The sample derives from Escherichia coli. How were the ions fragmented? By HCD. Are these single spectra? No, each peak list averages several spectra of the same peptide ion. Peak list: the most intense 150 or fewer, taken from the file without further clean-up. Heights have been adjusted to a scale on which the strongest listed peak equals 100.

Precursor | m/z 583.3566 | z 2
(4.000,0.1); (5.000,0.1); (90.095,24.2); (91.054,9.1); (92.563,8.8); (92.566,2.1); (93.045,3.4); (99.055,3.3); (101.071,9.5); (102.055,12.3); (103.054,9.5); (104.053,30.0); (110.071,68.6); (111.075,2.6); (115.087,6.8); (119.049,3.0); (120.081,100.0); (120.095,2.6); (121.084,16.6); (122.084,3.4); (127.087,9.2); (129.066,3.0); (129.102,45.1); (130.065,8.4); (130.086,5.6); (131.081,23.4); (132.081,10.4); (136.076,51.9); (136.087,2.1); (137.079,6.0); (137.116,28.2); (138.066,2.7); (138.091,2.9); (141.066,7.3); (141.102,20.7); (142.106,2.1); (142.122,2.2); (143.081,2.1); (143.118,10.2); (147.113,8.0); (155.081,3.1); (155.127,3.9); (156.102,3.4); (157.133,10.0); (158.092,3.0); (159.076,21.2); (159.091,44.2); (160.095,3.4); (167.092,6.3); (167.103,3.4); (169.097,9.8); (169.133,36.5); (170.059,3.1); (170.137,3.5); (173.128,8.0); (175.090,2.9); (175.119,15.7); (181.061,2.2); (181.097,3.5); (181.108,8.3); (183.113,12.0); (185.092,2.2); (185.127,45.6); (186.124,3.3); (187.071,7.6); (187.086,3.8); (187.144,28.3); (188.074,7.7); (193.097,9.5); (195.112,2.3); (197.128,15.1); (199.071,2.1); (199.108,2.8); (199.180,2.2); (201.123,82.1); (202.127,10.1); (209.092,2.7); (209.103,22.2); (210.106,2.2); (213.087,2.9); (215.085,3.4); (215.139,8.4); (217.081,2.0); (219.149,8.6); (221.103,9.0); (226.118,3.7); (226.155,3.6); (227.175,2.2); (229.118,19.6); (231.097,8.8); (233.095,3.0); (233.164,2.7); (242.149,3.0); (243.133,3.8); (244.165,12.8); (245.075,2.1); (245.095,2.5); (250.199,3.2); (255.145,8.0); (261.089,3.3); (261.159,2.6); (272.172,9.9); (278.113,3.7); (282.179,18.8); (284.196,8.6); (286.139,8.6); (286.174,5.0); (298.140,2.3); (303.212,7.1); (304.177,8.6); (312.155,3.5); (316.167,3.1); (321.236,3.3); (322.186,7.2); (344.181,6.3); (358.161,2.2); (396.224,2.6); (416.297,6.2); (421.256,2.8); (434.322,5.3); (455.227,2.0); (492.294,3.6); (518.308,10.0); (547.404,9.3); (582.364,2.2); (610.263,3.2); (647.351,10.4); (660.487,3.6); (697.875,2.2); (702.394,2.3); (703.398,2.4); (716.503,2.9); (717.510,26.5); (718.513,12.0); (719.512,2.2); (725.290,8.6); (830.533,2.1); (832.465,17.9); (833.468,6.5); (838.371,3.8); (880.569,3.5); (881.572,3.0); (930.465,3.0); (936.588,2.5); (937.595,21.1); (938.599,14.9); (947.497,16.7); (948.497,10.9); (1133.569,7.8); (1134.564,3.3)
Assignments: 185.127 = y1, 321.236 = y2, 434.322 = y3, 547.404 = y4, 660.487 = y5, 717.510 = y6, 880.569 = y7, 937.595 = y8, 229.118 = b2, 286.139 = b3, 201.123 = a2, 278.113 = internal-GYG, 284.196 = internal-GLL, 136.076 = Y immonium, 137.079 = Y immonium isotope, 202.127 = a2 isotope, 718.513 = y6 isotope, 719.512 = y6 2nd isotope, 881.572 = y7 isotope, 938.599 = y8 isotope
Ranking:
1) DLGYGLLLK[Label:13C(6)15N(2)]R[Label:13C(6)15N(4)] (confident)
Monoisotopic mass: 1164.6986 Da | Backbone bonds with an ion: 8 of 9 | Source protein: Cytochrome bd-I ubiquinol oxidase subunit 1 (cydA, P0ABJ9) | Residues: 350-359 | Species: Escherichia coli | Order not shown by the fragments: D1-L2